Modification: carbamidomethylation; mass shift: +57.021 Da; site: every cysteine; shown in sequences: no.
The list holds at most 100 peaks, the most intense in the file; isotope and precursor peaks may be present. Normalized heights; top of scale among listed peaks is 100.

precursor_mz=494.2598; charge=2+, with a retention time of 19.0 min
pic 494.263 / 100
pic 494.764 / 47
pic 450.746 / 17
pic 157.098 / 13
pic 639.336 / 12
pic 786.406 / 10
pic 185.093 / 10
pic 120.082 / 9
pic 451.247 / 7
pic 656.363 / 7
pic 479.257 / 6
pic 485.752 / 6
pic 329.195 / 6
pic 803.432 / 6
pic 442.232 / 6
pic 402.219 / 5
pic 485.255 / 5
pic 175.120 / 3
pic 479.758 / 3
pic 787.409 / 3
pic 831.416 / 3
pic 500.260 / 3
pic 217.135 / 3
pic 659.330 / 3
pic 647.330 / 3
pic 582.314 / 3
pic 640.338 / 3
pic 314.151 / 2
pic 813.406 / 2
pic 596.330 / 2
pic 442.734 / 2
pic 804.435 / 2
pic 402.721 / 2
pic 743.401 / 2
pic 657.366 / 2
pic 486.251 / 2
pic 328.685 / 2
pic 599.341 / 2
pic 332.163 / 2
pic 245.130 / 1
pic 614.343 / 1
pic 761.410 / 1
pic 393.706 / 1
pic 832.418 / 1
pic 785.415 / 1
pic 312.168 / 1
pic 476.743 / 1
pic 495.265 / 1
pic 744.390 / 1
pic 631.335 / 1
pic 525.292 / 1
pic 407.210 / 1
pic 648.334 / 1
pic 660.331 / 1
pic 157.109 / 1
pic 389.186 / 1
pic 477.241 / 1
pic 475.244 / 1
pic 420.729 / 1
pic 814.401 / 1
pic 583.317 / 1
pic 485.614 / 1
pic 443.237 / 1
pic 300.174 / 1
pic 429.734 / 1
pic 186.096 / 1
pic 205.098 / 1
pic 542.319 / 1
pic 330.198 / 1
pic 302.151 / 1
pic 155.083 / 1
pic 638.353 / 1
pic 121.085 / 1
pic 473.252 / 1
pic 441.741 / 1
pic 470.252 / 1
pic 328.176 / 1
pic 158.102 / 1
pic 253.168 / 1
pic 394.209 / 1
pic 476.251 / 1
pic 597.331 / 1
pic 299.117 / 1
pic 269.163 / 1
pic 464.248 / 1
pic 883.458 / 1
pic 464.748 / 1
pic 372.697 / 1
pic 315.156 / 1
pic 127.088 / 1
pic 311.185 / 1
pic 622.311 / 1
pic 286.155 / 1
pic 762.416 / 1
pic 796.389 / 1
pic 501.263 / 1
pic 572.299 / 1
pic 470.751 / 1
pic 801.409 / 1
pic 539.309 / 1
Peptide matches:
1. SPFGGGRPGR [confident]
Modified residues: none
Chemical formula: C42H66N16O12
Calculated mass: 986.5046 Da
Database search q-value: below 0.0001
Source protein: Small ribosomal subunit protein uS4 (LOC113502023, A0A7E5WFJ6)
Residues: 164-173
Order not shown by the fragments: G6-R7, P8-G9
Peak annotations: y1 +R at 175.120 | y3 +PG at 329.195 | y5 +GR at 542.319 | y6 +G at 599.341 | y6^2 at 300.174 | y7 +G at 656.363 | y7^2 at 328.685 | y8 +F at 803.432 | y8^2 at 402.219 | y9^2 +P at 450.746 | b2 +SP at 185.093 | b3 +F at 332.163 | b4 +G at 389.186 | b7 +GGR at 659.330 | b9 +PG at 813.406 | b9^2 at 407.210 | y1-H2O at 157.109 | y3-H2O at 311.185 | y3-NH3 at 312.168 | y5-NH3 at 525.292 | y6-NH3 at 582.314 | y7-NH3 at 639.336 | y8-NH3 at 786.406 | y8-NH3^2 at 393.706 | y9-NH3 at 883.458 | y9-NH3^2 at 442.232 | b3-H2O at 314.151 | a2 at 157.098 | a7 at 631.335 | a9 at 785.415 | precursor-H2O^2 at 485.255 | precursor-NH3^2 at 485.752 | precursor^2 at 494.263 | int. PG-CO at 127.088 | int. PG at 155.083 | int. FG at 205.098 | int. PF-CO at 217.135 | int. PF at 245.130 | int. PFG at 302.151 | int. GGGR at 328.176 | int. PFGGGR at 572.299 | imm F at 120.082 | imm F isotope at 121.085 | a2 isotope at 158.102 | b2 isotope at 186.096 | b3-H2O isotope at 315.156 | y3 isotope at 330.198 | y8-NH3^2 isotope at 394.209 | y8^2 isotope at 402.721 | y9-NH3^2 isotope at 442.734 | y9-NH3^2 2nd isotope at 443.237 | y9^2 isotope at 451.247 | precursor-NH3^2 isotope at 486.251 | precursor^2 isotope at 494.764 | precursor^2 2nd isotope at 495.265 | y6-NH3 isotope at 583.317 | y7-NH3 isotope at 640.338 | y7 isotope at 657.366 | b7 isotope at 660.331 | y8-NH3 isotope at 787.409 | y8 isotope at 804.435 | b9 isotope at 814.401

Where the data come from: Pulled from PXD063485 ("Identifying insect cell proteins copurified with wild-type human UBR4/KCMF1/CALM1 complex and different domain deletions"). Taxon: Trichoplusia ni. Experimental condition: strain: High Five cells; material: purified recombinant human UBR4/KCMF1/CALM1 complex with copurified insect proteins; extract: HisTrap affinity and size-exclusion purification. The digest was prepared with trypsin. Acquisition details: instrument Orbitrap Exploris 480, fragmentation HCD.